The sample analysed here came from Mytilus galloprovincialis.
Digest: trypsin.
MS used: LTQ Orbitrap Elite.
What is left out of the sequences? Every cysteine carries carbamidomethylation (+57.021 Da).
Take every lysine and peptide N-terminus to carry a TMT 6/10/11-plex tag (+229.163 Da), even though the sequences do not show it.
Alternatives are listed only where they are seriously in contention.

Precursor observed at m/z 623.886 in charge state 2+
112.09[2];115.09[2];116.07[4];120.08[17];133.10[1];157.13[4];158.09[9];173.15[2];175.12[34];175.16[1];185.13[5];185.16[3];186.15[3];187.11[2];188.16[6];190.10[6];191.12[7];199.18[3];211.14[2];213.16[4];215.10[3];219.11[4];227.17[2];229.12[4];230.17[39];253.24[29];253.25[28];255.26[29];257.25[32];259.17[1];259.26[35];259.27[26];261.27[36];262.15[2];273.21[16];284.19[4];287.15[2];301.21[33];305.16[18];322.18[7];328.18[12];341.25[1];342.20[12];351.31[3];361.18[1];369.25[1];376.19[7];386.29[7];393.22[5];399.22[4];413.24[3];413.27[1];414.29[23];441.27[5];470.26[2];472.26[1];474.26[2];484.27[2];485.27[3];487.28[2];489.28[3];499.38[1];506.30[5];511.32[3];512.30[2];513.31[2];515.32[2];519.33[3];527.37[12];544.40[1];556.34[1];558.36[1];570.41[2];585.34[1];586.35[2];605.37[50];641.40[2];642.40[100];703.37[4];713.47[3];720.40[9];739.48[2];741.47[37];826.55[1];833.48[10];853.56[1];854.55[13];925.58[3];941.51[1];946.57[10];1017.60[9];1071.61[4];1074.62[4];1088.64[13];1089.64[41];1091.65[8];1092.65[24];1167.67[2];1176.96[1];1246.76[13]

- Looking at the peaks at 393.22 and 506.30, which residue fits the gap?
  Taking the difference yields 113.08, in agreement with leucine or isoleucine (L/I), residue mass 113.08.

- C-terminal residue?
  The residue is arginine (R).

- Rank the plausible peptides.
  * AIIDVLAFR (0.99)

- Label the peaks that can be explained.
  immonium R-NH3 at 112.09; immonium F at 120.08; internal-LA-CO at 157.13; y1-NH3 at 158.09; y1 at 175.12; internal-LA at 185.13; internal-VL-CO at 185.16; internal-DV-CO at 187.11; internal-AF-CO at 191.12; internal-II-CO at 199.18; internal-VL at 213.16; internal-DV at 215.10; internal-AF at 219.11; internal-II at 227.17; internal-ID at 229.12; tag ion at 230.17; a1 at 273.21; internal-VLA at 284.19; b1 at 301.21; y2-NH3 at 305.16; y2 at 322.18; internal-IDV at 328.18; internal-IID at 342.20; y3-NH3 at 376.19; a2 at 386.29; y3 at 393.22; internal-DVLA at 399.22; b2 at 414.29; internal-IIDV at 441.27; y4-NH3 at 489.28; a3 at 499.38; y4 at 506.30; b3 at 527.37; y5 at 605.37; b4 at 642.40; y6-NH3 at 703.37; a5 at 713.47; y6 at 720.40; b5 at 741.47; a6 at 826.55; y7 at 833.48; b6 at 854.55; b7 at 925.58; y8 at 946.57; parent at 1246.76